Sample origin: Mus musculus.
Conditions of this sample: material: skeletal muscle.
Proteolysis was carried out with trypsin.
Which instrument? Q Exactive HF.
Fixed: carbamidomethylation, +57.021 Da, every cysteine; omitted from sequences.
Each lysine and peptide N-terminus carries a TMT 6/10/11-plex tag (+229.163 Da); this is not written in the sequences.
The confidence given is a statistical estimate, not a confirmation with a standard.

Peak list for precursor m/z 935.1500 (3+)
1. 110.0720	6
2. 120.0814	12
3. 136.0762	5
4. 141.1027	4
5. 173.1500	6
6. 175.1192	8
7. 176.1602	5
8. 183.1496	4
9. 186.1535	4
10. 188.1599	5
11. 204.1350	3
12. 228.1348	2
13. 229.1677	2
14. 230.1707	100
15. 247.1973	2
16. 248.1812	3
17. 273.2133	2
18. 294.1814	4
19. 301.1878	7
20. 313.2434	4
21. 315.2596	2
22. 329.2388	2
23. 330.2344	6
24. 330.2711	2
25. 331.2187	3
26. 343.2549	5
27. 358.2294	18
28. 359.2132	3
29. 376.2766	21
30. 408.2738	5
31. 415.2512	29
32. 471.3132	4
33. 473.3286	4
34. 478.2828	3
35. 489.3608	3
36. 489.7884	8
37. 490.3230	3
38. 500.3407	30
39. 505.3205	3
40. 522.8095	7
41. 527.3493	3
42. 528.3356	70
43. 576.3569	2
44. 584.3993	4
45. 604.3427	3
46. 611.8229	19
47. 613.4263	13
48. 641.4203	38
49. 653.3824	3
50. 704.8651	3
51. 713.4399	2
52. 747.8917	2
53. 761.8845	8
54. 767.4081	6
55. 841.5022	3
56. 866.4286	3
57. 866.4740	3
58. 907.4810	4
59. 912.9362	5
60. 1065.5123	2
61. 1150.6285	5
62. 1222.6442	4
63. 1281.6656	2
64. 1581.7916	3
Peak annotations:
  175.1192 y1 +R
  604.3427 y5
  767.4081 y6 +Y
  866.4740 y7 +V
  1150.6285 y10 +GNI
  1281.6656 y11 +M
  1581.7916 y13 +WN
  359.2132 b1 +E
  489.7884 b4^2 +FKD
  1222.6442 b6 +ED
  611.8229 b6^2
  704.8651 b7^2 +W
  761.8845 b8^2 +N
  912.9362 b11^2 +MGN
  331.2187 a1
  478.2828 a2
  120.0814 imm. F
  136.0762 imm. Y
  230.1707 whole tag
Matches:
#1 EFKDEDWNMGNIVYTLTNR (confident, 99%)
Mods: only the fixed ones
Molecular formula: C119[13C]8H193N29[15N]2O38S
Theoretical neutral mass: 2802.4053 Da
Precursor mass error: +8.2 ppm
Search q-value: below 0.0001